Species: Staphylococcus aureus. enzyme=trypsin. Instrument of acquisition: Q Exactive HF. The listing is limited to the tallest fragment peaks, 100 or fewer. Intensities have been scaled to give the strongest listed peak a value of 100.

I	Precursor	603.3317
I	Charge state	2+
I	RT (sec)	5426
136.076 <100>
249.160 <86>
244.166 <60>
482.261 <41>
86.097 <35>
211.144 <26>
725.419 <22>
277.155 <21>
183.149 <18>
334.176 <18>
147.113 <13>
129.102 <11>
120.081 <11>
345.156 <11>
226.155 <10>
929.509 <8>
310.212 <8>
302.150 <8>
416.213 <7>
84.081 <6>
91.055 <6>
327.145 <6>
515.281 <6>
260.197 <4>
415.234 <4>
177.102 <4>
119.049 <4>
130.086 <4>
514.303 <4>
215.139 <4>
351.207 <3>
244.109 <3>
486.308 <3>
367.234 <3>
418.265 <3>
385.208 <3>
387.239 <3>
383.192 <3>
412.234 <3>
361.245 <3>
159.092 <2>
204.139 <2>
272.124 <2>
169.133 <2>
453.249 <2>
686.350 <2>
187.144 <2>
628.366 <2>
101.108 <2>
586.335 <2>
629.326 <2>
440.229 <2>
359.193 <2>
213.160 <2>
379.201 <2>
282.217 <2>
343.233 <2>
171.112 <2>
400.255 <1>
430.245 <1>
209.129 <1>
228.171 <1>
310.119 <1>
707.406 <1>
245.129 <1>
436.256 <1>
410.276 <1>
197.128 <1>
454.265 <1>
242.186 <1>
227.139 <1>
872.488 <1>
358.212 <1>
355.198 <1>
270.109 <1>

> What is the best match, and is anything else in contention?
  YIGFPLVGDPK (secure, 99%)

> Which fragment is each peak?
84.081  K-NH3 immonium
86.097  L/I immonium
101.108  K immonium
120.081  F immonium
129.102  y1-H2O
130.086  y1-NH3
136.076  Y immonium
147.113  y1
171.112  IG internal
183.149  PL-CO internal
211.144  PL internal
213.160  LV internal
226.155  y2-H2O
227.139  y2-NH3
244.166  y2
245.129  FP internal
249.160  a2
270.109  GDP internal
272.124  VGD internal
277.155  b2
302.150  GFP internal
310.212  PLV internal
334.176  b3
358.212  FPL internal
359.193  y3
367.234  PLVG internal
385.208  LVGD internal
415.234  IGFP internal
416.213  y4
482.261  PLVGD internal
515.281  y5
628.366  y6
707.406  y7-H2O
725.419  y7
872.488  y8
929.509  y9

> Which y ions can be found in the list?
y1, y2, y3, y4, y5, y6, y7, y8 and y9.

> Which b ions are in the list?
b2 and b3.

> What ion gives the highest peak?
That's Y immonium at m/z 136.076, in other words the immonium ion of tyrosine.

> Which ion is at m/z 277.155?
The peak at m/z 277.155 is assigned to b2, which represents the first 2 residues (YI), charge 1+.